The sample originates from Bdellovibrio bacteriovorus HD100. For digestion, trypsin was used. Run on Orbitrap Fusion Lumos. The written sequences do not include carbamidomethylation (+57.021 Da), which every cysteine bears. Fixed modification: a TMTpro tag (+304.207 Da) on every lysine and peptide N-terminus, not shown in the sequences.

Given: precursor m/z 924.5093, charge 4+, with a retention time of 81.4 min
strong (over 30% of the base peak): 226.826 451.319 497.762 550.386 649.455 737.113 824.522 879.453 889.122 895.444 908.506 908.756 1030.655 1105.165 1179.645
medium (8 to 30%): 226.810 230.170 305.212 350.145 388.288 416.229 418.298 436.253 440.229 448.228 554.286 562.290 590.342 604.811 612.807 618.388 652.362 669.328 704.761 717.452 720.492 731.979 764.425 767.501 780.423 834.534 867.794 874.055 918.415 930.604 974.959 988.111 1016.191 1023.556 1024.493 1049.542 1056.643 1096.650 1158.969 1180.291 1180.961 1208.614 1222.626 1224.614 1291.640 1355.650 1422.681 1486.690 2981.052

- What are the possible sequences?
  M(ox)SLQDVETMMPHDLVNAKPVNAVVK [probable, 95%]

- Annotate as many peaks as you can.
  y(1) (451.319); y(2) (550.386); y(3) (649.455); y(4) (720.492); y(5) (834.534); y(7) (1030.655); y(8)++ (731.979); y(9)++ (767.501); y(10)++ (824.522); y(11)++ (874.055); y(12)++ (930.604); y(13)++ (988.111); y(14)++ (1056.643); y(14)+++ (704.761); y(15)++ (1105.165); y(15)+++ (737.113); b(3) (652.362); b(4) (780.423); b(5) (895.444); b(8) (1224.614); b(9) (1355.650); b(10) (1486.690); b(13)++ (918.415); b(14)++ (974.959); b(15)++ (1024.493); b(18)+++ (889.122); b(22)+++ (1016.191); y(15)-NH3++ (1096.650); b(9)-CH4SO (1291.640); b(10)-CH4SO (1422.681); p-CH4SO++++ (908.506); int PHD (350.145); int NAK (618.388); int VNAK (717.452); cleaved tag (305.212); p-CH4SO++++ isotope (908.756)

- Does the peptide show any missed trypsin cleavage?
  There are none.

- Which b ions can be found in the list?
  b3, b4, b5, b8, b9, b10, b13, b14, b15, b18 and b22.

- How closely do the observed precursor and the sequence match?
  Referenced to the computed m/z of 924.5092, the error is +0.1 ppm.

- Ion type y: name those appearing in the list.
  y1, y2, y3, y4, y5, y7, y8, y9, y10, y11, y12, y13, y14 and y15.